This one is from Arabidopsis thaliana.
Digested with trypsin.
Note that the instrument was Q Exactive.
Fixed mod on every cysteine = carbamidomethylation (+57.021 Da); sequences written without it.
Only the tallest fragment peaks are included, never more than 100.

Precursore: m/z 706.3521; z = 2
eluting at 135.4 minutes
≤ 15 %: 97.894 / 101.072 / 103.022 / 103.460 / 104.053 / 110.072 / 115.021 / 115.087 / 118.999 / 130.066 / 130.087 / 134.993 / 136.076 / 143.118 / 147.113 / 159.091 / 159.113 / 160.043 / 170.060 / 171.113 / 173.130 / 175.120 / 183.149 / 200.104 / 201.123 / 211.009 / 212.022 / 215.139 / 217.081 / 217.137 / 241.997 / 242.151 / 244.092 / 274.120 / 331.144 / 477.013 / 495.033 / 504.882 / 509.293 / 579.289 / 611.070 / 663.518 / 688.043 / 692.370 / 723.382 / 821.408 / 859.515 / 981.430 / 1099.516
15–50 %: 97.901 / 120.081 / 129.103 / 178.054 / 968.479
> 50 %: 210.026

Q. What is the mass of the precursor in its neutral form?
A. 1410.690 Da, found by subtracting 1.00728 from the m/z and multiplying the difference by 2.

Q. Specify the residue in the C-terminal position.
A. The residue is arginine (R).

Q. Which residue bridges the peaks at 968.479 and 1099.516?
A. Subtraction gives 131.037, which matches the residue mass of methionine (M) (131.040).

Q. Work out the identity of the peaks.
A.
- y1 +R, 175.120
- y4 +FQE, 579.289
- y5 +L, 692.370
- y6 +E, 821.408
- y7 +F, 968.479
- y8 +M, 1099.516
- b2 +IG, 171.113
- b3 +A, 242.151
- a2, 143.118
- int(GAA), 200.104
- int(AAM), 274.120
- int(GAAM), 331.144
- Imm-Q, 101.072
- Imm-M, 104.053
- Imm-F, 120.081

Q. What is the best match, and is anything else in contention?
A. IGAAMFELFQER
Reliability: 0.90

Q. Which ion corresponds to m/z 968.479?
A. m/z 968.479 is y7: the last 7 residues (FELFQER), charge 1+.

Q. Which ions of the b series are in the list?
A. b2 and b3.

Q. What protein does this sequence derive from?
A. Succinate--CoA ligase [ADP-forming] subunit alpha-2, mitochondrial (At5g23250, Q8LAD2), residues 326 to 337; number of other genes with the same peptide: 1.